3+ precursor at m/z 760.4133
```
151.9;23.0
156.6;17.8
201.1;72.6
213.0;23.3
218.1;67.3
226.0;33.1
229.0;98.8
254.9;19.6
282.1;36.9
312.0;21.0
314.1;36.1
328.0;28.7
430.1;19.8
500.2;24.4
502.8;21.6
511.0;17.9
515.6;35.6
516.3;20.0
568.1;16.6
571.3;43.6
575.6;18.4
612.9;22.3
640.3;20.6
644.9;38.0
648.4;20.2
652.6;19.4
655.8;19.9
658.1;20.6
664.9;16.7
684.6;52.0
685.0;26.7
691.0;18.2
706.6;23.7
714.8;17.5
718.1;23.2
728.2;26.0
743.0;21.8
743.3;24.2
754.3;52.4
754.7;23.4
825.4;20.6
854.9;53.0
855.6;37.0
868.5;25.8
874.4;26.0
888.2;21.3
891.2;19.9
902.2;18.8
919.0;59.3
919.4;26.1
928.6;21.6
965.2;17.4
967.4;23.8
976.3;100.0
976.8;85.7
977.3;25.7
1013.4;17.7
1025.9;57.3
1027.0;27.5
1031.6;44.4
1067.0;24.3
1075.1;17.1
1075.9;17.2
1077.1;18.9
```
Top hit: DLVDGAPKPVKEGVDKAAAAEAK, 99%
Modifications: none; Formula: C99H167N27O34; Intensity explained: 43%; Backbone bonds with an ion: 10 of 22; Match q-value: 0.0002; Protein match: Large ribosomal subunit protein bL12 (rplL, Q0K605); Taxon: Cupriavidus necator; Residues the ladder does not order: D1-L2, P7-E12, G13-V14, D15-K16, A17-E21
Identified fragments:
201.1 → a2
218.1 → y2
229.0 → b2
328.0 → b3
500.2 → b5
515.6 → y11^2+
571.3 → b6
684.6 → y21^3+
754.3 → p-18^3+
825.4 → b16^2+
854.9 → y17^2+
874.4 → y9
919.0 → y19^2+
976.3 → y20^2+
1025.9 → y21^2+
1031.6 → b21^2+
1067.0 → b22^2+

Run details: This one is from Cupriavidus necator H16. The sample: strain: H16 (ATCC 17699); material: cell pellet; medium: defined minimal medium DSM 55 modified. Cleavage enzyme: trypsin. Acquisition was done on Orbitrap Fusion Lumos. Fragments were measured at unit resolution, so match them within 0.5 m/z.